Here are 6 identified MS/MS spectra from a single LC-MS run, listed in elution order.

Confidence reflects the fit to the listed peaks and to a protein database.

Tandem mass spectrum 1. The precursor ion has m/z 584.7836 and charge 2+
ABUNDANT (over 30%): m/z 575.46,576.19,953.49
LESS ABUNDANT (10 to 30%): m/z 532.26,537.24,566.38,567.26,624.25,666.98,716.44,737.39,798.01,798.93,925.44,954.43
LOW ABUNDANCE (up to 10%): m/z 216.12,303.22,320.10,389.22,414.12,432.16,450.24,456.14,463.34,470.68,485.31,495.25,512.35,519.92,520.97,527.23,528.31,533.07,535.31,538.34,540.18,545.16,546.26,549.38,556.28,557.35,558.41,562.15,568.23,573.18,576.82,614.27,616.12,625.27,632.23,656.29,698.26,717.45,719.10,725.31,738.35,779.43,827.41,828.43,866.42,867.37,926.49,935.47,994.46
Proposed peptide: SQSELSSFQR - 99%
Theoretical neutral mass: 1167.5520 Da | Bond coverage: 6 of 9 | Species: Chlamydomonas reinhardtii
Assigned peaks:
  216.12 b2
  414.12 b4-18
  432.16 b4
  450.24 y3
  527.23 b5-18
  532.26 y9-18^2
  537.24 y4
  538.34 y4+i
  545.16 b5
  575.46 prec-18^2
  614.27 b6-18
  624.25 y5
  625.27 y5+i
  632.23 b6
  737.39 y6
  738.35 y6+i
  866.42 y7 or b8
  935.47 y8-18
  953.49 y8
  954.43 y8+i
  994.46 b9

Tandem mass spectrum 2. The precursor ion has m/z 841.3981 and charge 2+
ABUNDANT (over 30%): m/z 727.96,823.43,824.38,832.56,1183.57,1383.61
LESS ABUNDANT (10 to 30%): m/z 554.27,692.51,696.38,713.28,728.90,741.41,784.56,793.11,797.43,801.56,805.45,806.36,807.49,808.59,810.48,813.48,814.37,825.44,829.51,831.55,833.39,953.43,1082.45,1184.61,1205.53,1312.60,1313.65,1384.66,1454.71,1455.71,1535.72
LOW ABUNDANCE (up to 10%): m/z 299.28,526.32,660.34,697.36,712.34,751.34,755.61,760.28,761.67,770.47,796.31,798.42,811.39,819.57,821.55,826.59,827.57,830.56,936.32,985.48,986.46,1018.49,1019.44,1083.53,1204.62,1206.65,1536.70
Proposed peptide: NLAAETEQEYEKEK - 99%
Theoretical neutral mass: 1680.7843 Da | Bond coverage: 10 of 13
Assigned peaks:
  299.28 b3
  692.51 y11^2
  696.38 y5
  712.34 b7-17
  727.96 y12^2
  784.56 y13^2
  825.44 y6
  826.59 y6+i
  832.56 prec-18^2
  953.43 y7
  1082.45 y8
  1083.53 y8+i
  1183.57 y9
  1184.61 y9+i
  1312.60 y10
  1313.65 y10+i
  1383.61 y11
  1384.66 y11+i
  1454.71 y12
  1535.72 b13
  1536.70 b13+i

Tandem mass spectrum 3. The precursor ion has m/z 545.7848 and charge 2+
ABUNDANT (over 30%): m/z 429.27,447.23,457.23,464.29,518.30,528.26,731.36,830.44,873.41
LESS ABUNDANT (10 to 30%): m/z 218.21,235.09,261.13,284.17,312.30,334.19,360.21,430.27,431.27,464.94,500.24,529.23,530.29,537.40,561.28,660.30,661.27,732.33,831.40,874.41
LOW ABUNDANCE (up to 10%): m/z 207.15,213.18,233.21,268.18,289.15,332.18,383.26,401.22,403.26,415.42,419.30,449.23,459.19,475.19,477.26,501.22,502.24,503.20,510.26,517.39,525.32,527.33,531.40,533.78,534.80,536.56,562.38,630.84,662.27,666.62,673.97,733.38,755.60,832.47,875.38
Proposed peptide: YPVAVMPDAK - 99%
Theoretical neutral mass: 1089.5529 Da | Bond coverage: 7 of 9 | Species: Chlamydomonas reinhardtii
Assigned peaks:
  218.21 y2
  233.21 a2
  261.13 b2
  332.18 a3
  360.21 b3
  403.26 a4
  430.27 y4
  431.27 b4
  464.29 y9^2
  530.29 b5
  531.40 b5+i
  561.28 y5
  562.38 y5+i
  660.30 y6
  731.36 y7
  732.33 y7+i
  830.44 y8
  831.40 y8+i
  873.41 b8
  874.41 b8+i

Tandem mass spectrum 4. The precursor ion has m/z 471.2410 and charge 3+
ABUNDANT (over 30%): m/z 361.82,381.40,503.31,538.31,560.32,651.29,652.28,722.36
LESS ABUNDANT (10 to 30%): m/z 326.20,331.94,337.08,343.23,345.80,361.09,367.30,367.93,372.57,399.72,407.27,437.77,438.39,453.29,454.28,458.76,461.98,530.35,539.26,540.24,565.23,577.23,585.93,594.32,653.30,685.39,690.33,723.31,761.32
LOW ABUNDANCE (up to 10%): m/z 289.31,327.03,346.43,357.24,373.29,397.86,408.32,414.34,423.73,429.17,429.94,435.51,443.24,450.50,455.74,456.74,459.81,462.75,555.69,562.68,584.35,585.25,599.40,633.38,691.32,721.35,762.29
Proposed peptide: YREQLALMMEK - 99%
Theoretical neutral mass: 1410.6999 Da | Bond coverage: 6 of 10 | Species: Chlamydomonas reinhardtii
Assigned peaks:
  289.31 b4^2
  326.20 y5^2
  345.80 b5^2
  361.82 y6^2
  381.40 b6^2
  407.27 y3
  408.32 y3+i
  437.77 b7^2
  503.31 b8^2
  538.31 y4
  539.26 y4+i
  577.23 b4
  633.38 b10^2
  651.29 y5
  652.28 y5+i
  690.33 b5
  691.32 b5+i
  722.36 y6
  723.31 y6+i
  761.32 b6
  762.29 b6+i

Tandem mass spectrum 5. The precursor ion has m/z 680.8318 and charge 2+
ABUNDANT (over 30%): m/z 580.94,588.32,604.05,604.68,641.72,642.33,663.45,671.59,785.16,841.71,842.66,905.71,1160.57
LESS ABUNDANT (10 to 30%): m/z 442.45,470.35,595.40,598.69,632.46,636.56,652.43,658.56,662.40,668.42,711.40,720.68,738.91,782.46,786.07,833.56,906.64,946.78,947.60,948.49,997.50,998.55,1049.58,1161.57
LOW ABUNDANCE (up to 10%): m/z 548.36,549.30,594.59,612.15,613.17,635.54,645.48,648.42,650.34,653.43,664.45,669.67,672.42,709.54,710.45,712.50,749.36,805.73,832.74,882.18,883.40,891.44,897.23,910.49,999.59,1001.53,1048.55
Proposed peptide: TVYSQAYELMR - 90%
Theoretical neutral mass: 1359.6493 Da | Bond coverage: 6 of 10 | Species: Chlamydomonas reinhardtii
Assigned peaks:
  548.36 y4
  580.94 y9^2
  632.46 b6-18
  650.34 b6
  671.59 prec-18^2
  711.40 y5
  712.50 y5+i
  782.46 y6
  910.49 y7
  997.50 y8
  1160.57 y9
  1161.57 y9+i

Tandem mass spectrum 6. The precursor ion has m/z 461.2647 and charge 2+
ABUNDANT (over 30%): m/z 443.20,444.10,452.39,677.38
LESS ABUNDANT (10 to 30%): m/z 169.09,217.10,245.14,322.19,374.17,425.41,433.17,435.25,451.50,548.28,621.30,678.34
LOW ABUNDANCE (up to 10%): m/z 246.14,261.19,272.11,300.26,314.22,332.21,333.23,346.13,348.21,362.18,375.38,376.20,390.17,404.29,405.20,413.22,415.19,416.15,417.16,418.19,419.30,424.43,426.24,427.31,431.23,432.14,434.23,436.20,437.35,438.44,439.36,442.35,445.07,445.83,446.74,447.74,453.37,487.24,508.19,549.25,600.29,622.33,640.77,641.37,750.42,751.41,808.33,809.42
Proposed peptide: LMELLFR - 99%
Theoretical neutral mass: 920.5154 Da | Bond coverage: 5 of 6 | Species: Chlamydomonas reinhardtii
Assigned peaks:
  217.10 a2
  245.14 b2
  322.19 y2
  346.13 a3
  374.17 b3
  435.25 y3
  436.20 y3+i
  452.39 prec-18^2
  487.24 b4
  548.28 y4
  549.25 y4+i
  600.29 b5
  677.38 y5
  678.34 y5+i
  808.33 y6
  809.42 y6+i

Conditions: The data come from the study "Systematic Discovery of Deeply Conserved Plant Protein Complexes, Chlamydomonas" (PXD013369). Sample source (organism): Chlamydomonas reinhardtii. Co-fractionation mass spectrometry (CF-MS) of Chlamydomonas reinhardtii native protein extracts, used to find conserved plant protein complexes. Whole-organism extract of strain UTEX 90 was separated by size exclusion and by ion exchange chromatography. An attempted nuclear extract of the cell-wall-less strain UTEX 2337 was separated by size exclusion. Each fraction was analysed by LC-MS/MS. The sample: run type: fraction series; material: whole cells; fraction: 50. The sample was digested using trypsin. How were the ions fragmented? By CID. The fragment scans are low resolution (about ±0.5 m/z).